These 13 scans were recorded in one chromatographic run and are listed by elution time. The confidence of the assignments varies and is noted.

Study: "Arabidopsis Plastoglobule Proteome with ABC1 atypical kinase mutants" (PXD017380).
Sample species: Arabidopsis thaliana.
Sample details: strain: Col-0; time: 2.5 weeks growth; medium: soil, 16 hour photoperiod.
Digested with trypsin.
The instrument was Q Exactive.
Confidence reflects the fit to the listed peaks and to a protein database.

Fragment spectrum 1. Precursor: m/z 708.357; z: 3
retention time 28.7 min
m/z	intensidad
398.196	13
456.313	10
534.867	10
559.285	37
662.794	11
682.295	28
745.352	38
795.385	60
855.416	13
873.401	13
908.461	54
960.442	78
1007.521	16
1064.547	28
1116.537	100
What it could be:
1. HASSQNGLLVGVSQGEPTGER (confidence 90%)
Order taken from the database: H1-G7, G15-E16, P17-R21
Ion assignments: b8++ = 398.20 | y5 = 559.29 | b7 = 682.30 | y7 = 745.35 | b8 = 795.39 | y8 = 873.40 | b9 = 908.46 | y9 = 960.44 | b10 = 1007.52 | b11 = 1064.55 | y11 = 1116.54

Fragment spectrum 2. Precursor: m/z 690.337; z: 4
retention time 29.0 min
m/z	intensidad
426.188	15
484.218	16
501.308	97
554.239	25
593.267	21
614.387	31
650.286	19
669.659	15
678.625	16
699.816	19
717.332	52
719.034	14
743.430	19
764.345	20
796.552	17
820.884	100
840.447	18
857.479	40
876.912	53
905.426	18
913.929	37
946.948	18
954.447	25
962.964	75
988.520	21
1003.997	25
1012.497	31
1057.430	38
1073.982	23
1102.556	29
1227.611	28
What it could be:
1. QSLDGAYVVNNHETQNMNELPEKK (confidence 90%)
Order taken from the database: Q1-Y7, V9-Q15, P21-K24
Ion assignments: y4 = 501.31 | y5 = 614.39 | y6 = 743.43 | y7-NH3 = 840.45 | y7 = 857.48 | y16-NH3++ = 954.45 | y16++ = 962.96 | y8 = 988.52 | y17++ = 1012.50 | y9 = 1102.56

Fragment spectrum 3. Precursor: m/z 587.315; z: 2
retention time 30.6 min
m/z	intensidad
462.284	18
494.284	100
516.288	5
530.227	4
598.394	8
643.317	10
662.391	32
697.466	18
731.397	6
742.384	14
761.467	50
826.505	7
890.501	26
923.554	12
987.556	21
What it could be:
1. GEPEVGM[Oxidation]LVVK (confidence 90%)
Order taken from the database: G1-E2, G6-K11
Ion assignments: y9-CH4SO++ = 462.28 | y9++ = 494.28 | int PEVGM[Oxidation] = 530.23 | y6-CH4SO = 598.39 | int PEVGM[Oxidation]L = 643.32 | y6 = 662.39 | y7-CH4SO = 697.47 | y7 = 761.47 | y8-CH4SO = 826.51 | y8 = 890.50 | y9-CH4SO = 923.55 | y9 = 987.56

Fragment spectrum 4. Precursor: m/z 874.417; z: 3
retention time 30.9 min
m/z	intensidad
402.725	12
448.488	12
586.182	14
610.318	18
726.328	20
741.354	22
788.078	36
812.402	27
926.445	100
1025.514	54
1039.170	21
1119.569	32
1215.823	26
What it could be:
1. LQSQISSHTEENNQVNAMFQSTK (confidence 60%)
Ion assignments: y5 = 610.32 | b13-NH3++ = 726.33 | y7 = 812.40 | y8 = 926.45 | y9 = 1025.51

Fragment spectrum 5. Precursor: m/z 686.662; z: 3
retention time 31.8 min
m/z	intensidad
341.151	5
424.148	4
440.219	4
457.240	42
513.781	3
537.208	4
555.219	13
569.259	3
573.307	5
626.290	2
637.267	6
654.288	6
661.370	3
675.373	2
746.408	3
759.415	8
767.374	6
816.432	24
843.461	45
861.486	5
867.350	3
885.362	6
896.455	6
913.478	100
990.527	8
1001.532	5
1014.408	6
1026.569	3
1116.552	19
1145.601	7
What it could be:
1. EAASVEDNSELPGGNNDVLK (confidence 60%)
Ion assignments: b4-H2O = 341.15 | b5-H2O = 440.22 | y9++ = 457.24 | y10++ = 513.78 | int PGGNND = 555.22 | b6-H2O = 569.26 | y8 = 816.43 | b9-H2O = 885.36 | y9-NH3 = 896.46 | y9 = 913.48 | b10-H2O = 1014.41 | y10 = 1026.57

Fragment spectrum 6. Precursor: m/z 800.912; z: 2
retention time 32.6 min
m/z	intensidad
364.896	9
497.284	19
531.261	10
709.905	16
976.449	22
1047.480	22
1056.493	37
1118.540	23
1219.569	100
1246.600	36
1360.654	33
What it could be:
1. QILQAAC[Carbamidomethyl]ETLSNPR (confidence 90%)
Order taken from the database: Q1-L3, C7-R14
Ion assignments: y8 = 976.45 | y9 = 1047.48 | y10 = 1118.54 | y11 = 1246.60

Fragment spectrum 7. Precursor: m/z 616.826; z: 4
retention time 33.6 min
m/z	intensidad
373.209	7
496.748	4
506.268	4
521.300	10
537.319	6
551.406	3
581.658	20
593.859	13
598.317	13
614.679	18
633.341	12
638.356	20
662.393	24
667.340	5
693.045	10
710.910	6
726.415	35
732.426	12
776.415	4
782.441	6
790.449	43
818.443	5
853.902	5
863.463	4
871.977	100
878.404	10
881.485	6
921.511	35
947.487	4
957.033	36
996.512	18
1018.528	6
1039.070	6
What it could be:
1. SETAYAVYQQHLANRPITVFR (confidence 90%)
Order taken from the database: S1-Y5, A13-R21
Ion assignments: y9++ = 537.32 | y14+++ = 581.66 | y10++ = 593.86 | y15+++ = 614.68 | y16+++ = 638.36 | y11++ = 662.39 | y12++ = 726.42 | y13++ = 790.45 | y14-NH3++ = 863.46 | y14++ = 871.98 | y15++ = 921.51 | y16++ = 957.03

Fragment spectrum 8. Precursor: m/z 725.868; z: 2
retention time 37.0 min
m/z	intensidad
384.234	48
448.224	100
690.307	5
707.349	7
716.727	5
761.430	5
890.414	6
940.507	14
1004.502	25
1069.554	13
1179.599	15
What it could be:
1. FGLEGGESLIPGM[Oxidation]K (confidence 90%)
Order taken from the database: F1-E4, G5-E7, S8-L9, P11-K14
Ion assignments: y4 = 448.22 | b7 = 690.31 | y7 = 761.43 | b9 = 890.41 | y10-CH4SO = 940.51 | y10 = 1004.50 | y11-CH4SO = 1069.55

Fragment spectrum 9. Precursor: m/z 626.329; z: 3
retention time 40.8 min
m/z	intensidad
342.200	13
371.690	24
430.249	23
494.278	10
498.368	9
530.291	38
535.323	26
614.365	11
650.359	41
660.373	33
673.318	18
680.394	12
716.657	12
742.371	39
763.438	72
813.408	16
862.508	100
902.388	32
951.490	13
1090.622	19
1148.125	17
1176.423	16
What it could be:
1. VTNTEQNDIVIDLFQK (confidence 90%)
Order taken from the database: V1-Q6, L13-K16
Ion assignments: y4 = 535.32 | y5 = 650.36 | b6 = 673.32 | y6 = 763.44 | y7 = 862.51 | b8 = 902.39 | y9 = 1090.62

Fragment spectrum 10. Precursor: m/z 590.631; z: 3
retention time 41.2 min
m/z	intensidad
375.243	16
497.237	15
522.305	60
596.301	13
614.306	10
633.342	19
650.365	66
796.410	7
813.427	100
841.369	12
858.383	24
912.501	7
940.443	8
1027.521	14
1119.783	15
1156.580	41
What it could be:
1. VEANTVEDVYQFVTR (confidence 90%)
Order taken from the database: V1-V6, F12-R15
Ion assignments: b5-H2O = 497.24 | y4 = 522.31 | b6-H2O = 596.30 | b6 = 614.31 | y5-NH3 = 633.34 | y5 = 650.37 | y6-NH3 = 796.41 | y6 = 813.43 | b8-NH3 = 841.37 | b8 = 858.38 | y7 = 912.50 | b9-NH3 = 940.44 | y8 = 1027.52 | y9 = 1156.58

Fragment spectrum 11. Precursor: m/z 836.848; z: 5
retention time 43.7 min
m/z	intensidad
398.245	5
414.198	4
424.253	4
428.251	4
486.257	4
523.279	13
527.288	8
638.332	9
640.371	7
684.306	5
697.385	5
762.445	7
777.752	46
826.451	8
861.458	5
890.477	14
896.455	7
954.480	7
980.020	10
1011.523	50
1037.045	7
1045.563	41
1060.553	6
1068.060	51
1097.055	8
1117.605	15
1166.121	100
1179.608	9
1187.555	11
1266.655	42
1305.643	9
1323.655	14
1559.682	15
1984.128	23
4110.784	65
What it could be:
1. GNILELGPENASQVILSNPVLNEGALEELM[Oxidation]KDQYLKPK (confidence 90%)
Order taken from the database: G1-L4, P8-Q13, V14-L16, S17-N18, E23-G24, A25-K38
Ion assignments: b4 = 398.25 | int LNEG = 414.20 | int SQVI = 428.25 | b5 = 527.29 | b6 = 640.37 | b7 = 697.39 | y20+++ = 777.75 | y14++ = 861.46 | y16++ = 954.48 | y17++ = 1011.52 | y18++ = 1068.06 | y19++ = 1117.61 | y20++ = 1166.12 | y22++ = 1266.66 | b13-H2O = 1305.64 | b13 = 1323.66

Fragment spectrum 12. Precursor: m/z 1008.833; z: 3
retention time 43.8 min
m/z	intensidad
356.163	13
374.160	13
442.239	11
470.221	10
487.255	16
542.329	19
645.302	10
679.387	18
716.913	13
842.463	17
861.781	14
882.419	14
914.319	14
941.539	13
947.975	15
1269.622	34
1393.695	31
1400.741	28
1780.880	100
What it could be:
1. ATSNIC[Carbamidomethyl]TAQALLANMAAM[Oxidation]YAVYHGPAGLK (confidence 80%)
2. ATSNIC[Carbamidomethyl]TAQALLANM[Oxidation]AAMYAVYHGPAGLK (confidence 10%)
The site of the modification is ambiguous.
Ion assignments for the first candidate: b4-H2O = 356.16 | b4 = 374.16 | b5-NH3 = 470.22 | b5 = 487.26 | y6 = 542.33 | y7 = 679.39 | y8 = 842.46 | y17-NH3++ = 882.42 | y9 = 941.54 | y24++ = 1269.62 | y13 = 1393.70 | y14-CH4SO = 1400.74 | y17 = 1780.88

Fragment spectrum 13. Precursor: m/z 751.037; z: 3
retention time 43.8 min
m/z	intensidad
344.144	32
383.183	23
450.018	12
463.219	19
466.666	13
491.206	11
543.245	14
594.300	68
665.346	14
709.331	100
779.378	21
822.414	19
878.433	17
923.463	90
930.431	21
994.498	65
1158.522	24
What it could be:
1. LDDFPVADGVEVATIDSFQGR (confidence 90%)
Order taken from the database: L1-D3, P5-G9, V10-E11, S17-R21
Ion assignments: b3 = 344.14 | a4 = 463.22 | b4 = 491.21 | y5 = 594.30 | y6 = 709.33 | y7 = 822.41 | y8 = 923.46 | b9 = 930.43 | y9 = 994.50 | b11 = 1158.52